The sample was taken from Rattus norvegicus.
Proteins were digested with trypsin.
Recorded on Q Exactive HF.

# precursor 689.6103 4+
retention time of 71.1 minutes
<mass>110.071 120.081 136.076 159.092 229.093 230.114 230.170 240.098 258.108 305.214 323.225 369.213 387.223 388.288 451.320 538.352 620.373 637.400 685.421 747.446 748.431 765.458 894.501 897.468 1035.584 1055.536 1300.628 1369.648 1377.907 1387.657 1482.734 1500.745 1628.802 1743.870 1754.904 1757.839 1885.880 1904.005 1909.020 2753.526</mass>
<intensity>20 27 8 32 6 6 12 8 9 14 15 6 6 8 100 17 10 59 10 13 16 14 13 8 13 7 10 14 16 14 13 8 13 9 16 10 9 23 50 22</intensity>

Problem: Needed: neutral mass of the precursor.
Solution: Subtract 1.00728 from the m/z and multiply the result by 4: 2754.412 Da.

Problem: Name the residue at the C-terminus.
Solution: It is lysine (K).

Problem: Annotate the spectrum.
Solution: 451.320 = y1, 538.352 = y2, 685.421 = y3, 1300.628 = b8, 1387.657 = b9, 1500.745 = b10, 1628.802 = b11, 1757.839 = b12, 1369.648 = b9-H2O, 1482.734 = b10-H2O, 110.071 = immonium H, 120.081 = immonium F, 305.214 = tag ion

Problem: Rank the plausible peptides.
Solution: [+304.2071]-VDLENHC[+57.0215]QSLQEELAFSK[+304.2071] (0.99)